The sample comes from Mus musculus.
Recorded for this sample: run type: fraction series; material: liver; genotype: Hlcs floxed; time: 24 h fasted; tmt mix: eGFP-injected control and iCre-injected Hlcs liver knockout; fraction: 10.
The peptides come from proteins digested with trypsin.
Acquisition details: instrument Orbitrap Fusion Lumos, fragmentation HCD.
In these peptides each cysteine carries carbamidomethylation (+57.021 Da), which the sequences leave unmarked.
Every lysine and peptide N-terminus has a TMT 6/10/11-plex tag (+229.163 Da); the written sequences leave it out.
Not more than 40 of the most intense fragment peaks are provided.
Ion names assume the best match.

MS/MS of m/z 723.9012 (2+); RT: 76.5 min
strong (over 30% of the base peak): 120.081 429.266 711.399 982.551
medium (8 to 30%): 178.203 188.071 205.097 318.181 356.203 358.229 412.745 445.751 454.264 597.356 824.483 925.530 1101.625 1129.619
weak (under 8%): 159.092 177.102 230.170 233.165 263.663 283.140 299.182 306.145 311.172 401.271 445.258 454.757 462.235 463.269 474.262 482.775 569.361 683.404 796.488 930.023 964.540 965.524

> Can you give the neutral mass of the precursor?
1445.788 Da; that is (m/z − 1.00728) times 2.

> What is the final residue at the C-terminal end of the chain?
The residue is tryptophan (W).

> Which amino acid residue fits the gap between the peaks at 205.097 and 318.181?
Gap of 113.084 observed, consistent with residue mass 113.084 for leucine or isoleucine (L/I).

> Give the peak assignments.
ion	m/z
y1 +W	205.097
y2 +L	318.181
b1 +Q	358.229
b2 +A	429.266
b4 +PA	597.356
b5 +N	711.399
b6 +L	824.483
b7 +T	925.530
b8 +G	982.551
b9 +F	1129.619
b8-H2O	964.540
b8-NH3	965.524
a2	401.271
a4	569.361
a5	683.404
a6	796.488
a9	1101.625
int(PAN)	283.140
int(TGF)	306.145
F immonium	120.081
W immonium	159.092
tag ion	230.170

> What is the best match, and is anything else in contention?
1. QAPANLTGFLW: 99%